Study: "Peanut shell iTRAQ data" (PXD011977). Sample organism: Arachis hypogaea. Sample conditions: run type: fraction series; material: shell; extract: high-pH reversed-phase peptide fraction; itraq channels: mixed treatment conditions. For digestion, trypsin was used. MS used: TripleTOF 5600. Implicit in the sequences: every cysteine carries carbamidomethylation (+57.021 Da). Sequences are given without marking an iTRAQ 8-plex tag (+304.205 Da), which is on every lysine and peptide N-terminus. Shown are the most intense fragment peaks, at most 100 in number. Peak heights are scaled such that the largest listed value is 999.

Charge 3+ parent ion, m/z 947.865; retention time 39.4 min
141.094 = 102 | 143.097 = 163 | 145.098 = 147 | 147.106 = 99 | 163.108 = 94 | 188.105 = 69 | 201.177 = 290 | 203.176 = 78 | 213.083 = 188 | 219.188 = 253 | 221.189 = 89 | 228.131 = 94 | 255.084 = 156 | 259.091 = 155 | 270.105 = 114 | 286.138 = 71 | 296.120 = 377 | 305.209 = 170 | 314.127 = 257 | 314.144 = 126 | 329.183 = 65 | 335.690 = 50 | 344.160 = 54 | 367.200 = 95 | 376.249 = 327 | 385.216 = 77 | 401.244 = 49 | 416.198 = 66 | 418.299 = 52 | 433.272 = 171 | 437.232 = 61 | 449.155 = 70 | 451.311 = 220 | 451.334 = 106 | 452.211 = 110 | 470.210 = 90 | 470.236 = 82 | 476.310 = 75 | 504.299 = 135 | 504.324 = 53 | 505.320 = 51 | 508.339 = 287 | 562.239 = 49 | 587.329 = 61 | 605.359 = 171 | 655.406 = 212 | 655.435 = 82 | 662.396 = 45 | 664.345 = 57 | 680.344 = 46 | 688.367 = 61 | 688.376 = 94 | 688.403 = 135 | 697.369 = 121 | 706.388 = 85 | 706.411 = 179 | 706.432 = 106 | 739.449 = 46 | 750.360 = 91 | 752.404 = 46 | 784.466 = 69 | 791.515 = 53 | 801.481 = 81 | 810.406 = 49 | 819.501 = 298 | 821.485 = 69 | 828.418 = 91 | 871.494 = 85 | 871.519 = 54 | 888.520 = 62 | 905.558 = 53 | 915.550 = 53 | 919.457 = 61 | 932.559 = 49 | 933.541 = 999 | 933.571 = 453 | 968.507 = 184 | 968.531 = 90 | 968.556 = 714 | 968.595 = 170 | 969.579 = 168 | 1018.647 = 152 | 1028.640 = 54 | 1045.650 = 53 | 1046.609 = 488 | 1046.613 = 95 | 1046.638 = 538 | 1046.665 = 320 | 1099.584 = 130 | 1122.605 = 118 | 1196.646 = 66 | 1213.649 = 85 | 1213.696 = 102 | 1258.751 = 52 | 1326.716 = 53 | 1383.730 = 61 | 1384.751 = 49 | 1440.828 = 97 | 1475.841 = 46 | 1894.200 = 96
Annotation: 451.311 is y1, 508.339 is y2, 655.406 is y3, 871.494 is y5, 968.531 is y6, 1099.584 is y7, 1326.716 is y9, 1383.730 is y10, 376.249 is b1, 433.272 is b2, 504.299 is b3, 605.359 is b4, 706.411 is b5, 819.501 is b6, 933.541 is b7, 1046.613 is b8, 688.403 is b5-H2O, 801.481 is b6-H2O, 1440.828 is b12-H2O, 476.310 is a3, 329.183 is TLN internal, 416.198 is GINM internal
First choice: AGATTLNIPDTVGINMPSEFGK
Confidence in the match: 99%
Mods: only the fixed ones
Formula: C111[13C]14H205N31[15N]2O39S
Calculated mass: 2840.5204 Da
Explained intensity: 29%
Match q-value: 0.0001
Observed mass: 2840.573 Da
Residues whose order the peaks leave open: P9-V12, I14-N15, S18-E19